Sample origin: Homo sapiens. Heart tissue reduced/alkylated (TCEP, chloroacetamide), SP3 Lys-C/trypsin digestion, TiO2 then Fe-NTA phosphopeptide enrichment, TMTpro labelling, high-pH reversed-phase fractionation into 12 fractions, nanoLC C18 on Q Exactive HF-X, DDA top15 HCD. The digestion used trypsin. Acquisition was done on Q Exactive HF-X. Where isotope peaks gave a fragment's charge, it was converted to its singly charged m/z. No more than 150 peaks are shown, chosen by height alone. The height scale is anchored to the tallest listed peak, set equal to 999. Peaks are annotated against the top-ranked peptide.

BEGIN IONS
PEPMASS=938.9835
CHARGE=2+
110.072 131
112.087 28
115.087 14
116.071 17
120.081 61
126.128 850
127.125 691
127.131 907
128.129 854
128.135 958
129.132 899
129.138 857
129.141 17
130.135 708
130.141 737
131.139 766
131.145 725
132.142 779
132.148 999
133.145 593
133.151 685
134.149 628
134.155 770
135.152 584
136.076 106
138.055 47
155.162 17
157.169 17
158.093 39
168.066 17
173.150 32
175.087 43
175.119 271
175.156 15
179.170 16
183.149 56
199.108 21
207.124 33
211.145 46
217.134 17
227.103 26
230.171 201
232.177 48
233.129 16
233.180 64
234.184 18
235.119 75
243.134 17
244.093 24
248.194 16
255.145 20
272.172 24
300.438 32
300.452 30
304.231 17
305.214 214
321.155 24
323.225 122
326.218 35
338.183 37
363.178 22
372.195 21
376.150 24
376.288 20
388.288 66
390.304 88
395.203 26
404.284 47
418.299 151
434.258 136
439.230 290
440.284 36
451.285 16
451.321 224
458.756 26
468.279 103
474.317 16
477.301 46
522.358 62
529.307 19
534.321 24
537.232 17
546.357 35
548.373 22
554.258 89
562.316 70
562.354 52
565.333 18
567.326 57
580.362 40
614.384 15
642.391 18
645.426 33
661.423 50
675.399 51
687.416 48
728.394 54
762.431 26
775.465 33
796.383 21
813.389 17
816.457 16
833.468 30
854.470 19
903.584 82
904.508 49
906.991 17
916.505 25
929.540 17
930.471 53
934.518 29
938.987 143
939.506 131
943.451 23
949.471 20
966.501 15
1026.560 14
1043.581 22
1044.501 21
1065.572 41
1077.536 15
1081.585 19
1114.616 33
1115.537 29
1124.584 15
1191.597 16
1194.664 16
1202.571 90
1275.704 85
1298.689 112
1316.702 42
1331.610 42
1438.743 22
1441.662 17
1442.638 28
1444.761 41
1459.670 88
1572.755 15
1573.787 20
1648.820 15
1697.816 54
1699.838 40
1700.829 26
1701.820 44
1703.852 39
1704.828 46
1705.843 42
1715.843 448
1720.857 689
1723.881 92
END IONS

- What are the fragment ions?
  y1+ 175.119
y2+ 338.183
y3+ 439.230
y4+ 554.258
y6+ 796.383
y7+ 943.451
y8+ 1044.501
y9+ 1115.537
y10+ 1202.571
y11+ 1331.610
y12+ 1459.670
b1+ 418.299
b2+ 546.357
b3+ 675.399
b4+ 762.431
b5+ 833.468
b6+ 934.518
b7+ 1081.585
b8+ 1194.664
b10+ 1438.743
y1-NH3+ 158.093
y2-NH3+ 321.155
y4-NH3+ 537.232
y12-H2O+ 1441.662
y12-NH3+ 1442.638
b6-H2O+ 916.505
a1+ 390.304
p-NH3++ 930.471
p++ 938.987
Imm-R-NH3 112.087
Imm-F 120.081
Imm-Y 136.076
intact tag 305.214
tag reporter 126.128
tag reporter 127.125
tag reporter 127.131
tag reporter 128.129
tag reporter 128.135
tag reporter 129.132
tag reporter 129.138
tag reporter 129.141
tag reporter 130.135
tag reporter 130.141
tag reporter 131.139
tag reporter 131.145
tag reporter 132.142
tag reporter 132.148
tag reporter 133.145
tag reporter 133.151
tag reporter 134.149
tag reporter 134.155
tag reporter 135.152

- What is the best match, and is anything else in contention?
  [TMTpro]-IQESATFLEDTYR
ID confidence: 99%

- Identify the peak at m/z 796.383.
  The identity of the m/z 796.383 peak is y6+: the last 6 residues (LEDTYR), charge 1+.

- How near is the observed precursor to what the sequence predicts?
  Calculated m/z 938.9842 implies an error of -0.8 ppm.

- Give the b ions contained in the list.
  b1, b2, b3, b4, b5, b6, b7, b8 and b10.